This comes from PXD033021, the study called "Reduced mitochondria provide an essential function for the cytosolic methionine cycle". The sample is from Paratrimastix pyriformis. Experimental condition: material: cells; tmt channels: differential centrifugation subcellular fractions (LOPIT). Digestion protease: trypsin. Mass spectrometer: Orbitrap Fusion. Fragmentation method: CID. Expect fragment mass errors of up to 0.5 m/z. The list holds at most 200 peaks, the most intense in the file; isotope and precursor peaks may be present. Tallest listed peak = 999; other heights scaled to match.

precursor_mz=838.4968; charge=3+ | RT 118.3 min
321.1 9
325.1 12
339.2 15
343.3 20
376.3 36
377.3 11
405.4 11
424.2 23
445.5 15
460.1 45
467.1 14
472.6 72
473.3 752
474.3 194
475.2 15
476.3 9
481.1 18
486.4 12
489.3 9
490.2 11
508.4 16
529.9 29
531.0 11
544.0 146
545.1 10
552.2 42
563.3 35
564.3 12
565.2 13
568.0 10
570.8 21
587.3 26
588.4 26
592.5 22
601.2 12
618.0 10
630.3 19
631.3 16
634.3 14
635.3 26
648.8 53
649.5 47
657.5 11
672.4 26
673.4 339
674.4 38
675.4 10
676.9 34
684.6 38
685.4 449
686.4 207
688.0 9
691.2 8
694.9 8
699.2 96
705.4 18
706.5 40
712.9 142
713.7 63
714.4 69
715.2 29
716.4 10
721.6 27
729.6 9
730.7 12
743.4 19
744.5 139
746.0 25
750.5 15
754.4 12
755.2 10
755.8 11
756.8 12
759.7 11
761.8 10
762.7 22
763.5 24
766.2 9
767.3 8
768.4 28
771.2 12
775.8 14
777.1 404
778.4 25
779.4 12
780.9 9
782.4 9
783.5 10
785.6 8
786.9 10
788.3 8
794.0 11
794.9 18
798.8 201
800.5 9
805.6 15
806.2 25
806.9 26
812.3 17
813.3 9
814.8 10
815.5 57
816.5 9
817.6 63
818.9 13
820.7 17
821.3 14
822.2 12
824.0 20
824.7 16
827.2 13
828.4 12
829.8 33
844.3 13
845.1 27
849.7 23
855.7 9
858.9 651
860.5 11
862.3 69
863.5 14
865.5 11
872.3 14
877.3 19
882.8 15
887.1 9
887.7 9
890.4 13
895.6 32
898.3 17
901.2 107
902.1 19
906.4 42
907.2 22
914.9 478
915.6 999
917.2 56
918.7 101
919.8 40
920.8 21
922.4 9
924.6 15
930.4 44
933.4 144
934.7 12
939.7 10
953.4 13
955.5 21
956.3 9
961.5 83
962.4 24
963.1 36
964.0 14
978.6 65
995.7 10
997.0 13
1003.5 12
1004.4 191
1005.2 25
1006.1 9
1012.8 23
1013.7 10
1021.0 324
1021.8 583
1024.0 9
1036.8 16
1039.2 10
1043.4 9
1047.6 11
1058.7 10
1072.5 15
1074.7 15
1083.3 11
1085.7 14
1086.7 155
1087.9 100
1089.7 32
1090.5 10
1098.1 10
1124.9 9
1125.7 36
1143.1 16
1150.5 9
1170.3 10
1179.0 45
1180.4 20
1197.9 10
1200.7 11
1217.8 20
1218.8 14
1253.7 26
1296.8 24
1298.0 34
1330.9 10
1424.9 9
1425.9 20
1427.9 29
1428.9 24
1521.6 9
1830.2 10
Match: [TMT6plex]-K[TMT6plex]SPFPAPLQQYLPDPK[TMT6plex]
Certainty: high, 99%
Mods: a TMT 6/10/11-plex tag on the N-terminus, a TMT 6/10/11-plex tag on K1 and a TMT 6/10/11-plex tag on K16
Formula: C111[13C]12H192N23[15N]3O29
Share of listed intensity explained: 46%
Backbone bonds with an ion: 11 of 15
Source protein: Pollen coat oleosin-glycine rich protein (PAPYR_2885, A0ABQ8USG3)
Protein positions: 271-286
Observed mass: 2512.469 Da
Order not shown by the fragments: K1-F4, P5-A6
Marked peaks: y1 (376.3) | y1 isotope (377.3) | b4++ (460.1) | y2 (473.3) | y2 isotope (474.3) | b6++ (544.0) | y3 (588.4) | b7++ (592.5) | y4 (685.4) | y4 isotope (686.4) | b9++ (712.9) | y10++ (714.4) | b10++ (777.1) | y12++ or y5 (798.8) | b11++ (858.9) | b12++ (914.9) | b4 (918.7) | b4 isotope (919.8) | y6 (961.5) | y6 isotope (962.4) | b14++ (1021.0) | b6 (1086.7) | b6 isotope (1087.9) | y7 (1089.7) | y7 isotope (1090.5) | y8 (1217.8) | y8 isotope (1218.8) | b8 (1296.8) | y10 (1427.9) | y10 isotope (1428.9)